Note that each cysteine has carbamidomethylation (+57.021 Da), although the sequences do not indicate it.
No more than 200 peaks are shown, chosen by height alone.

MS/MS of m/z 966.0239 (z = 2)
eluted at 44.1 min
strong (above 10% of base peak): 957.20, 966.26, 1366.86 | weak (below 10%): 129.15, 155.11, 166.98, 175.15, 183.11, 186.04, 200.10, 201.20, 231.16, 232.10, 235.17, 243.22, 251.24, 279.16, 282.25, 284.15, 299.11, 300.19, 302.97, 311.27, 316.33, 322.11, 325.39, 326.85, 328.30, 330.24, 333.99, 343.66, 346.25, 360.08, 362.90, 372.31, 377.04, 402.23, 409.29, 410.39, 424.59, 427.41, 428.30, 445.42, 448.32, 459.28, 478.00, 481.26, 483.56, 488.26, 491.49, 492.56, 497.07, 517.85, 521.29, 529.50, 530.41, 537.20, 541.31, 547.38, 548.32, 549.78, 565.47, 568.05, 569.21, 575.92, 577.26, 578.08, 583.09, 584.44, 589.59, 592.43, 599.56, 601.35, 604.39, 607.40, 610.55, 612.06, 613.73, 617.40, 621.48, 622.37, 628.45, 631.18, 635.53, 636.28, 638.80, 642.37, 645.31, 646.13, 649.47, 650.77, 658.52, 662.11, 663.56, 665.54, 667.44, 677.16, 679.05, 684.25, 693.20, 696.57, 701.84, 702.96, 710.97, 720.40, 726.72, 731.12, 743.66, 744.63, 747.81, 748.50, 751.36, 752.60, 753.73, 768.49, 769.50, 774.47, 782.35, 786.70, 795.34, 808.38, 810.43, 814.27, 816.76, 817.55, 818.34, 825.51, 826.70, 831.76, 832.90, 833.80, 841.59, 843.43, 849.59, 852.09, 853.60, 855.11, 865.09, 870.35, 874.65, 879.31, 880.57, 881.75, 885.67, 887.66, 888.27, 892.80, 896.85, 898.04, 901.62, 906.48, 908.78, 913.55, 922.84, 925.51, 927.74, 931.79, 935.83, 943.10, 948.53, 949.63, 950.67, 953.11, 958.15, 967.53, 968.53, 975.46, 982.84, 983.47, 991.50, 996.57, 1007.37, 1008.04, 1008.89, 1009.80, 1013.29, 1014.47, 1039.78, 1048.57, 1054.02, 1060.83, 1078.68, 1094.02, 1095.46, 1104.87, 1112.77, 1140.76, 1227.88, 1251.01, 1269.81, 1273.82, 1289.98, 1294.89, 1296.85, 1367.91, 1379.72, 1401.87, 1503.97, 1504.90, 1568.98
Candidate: EVAKHPETGEPILANLGR
Posterior probability: 99%
Alternatives: none found
Calculated monoisotopic mass: 1930.0272 Da
Cleavages seen: 10 of 17
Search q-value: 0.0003
Residues the ladder does not order: E1-V2, G9-E10, P11-A14, N15-G17
Interpreted peaks: 175.15 y1, 282.25 b3-18, 300.19 b3, 328.30 y3-17, 459.28 y4, 547.38 b5-18, 548.32 b5-18 iso1, 565.47 b5, 684.25 y13^2+, 743.66 y14-18^2+, 752.60 y14^2+, 774.47 b7-17, 816.76 y15^2+, 852.09 y16^2+, 853.60 y8, 957.20 parent-18^2+, 1039.78 y10, 1078.68 b10, 1140.76 y11, 1269.81 y12, 1366.86 y13, 1367.91 y13 iso1, 1503.97 y14, 1504.90 y14 iso1

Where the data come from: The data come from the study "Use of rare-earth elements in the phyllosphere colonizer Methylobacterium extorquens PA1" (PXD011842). Organism(s): Methylorubrum extorquens PA1. Sample details: strain: PA1; material: bacterial cells. The proteins underwent trypsin digestion. MS2 spectra: HCD, acquired on Orbitrap Fusion. Low-resolution MS/MS; allow 0.5 m/z on fragment masses.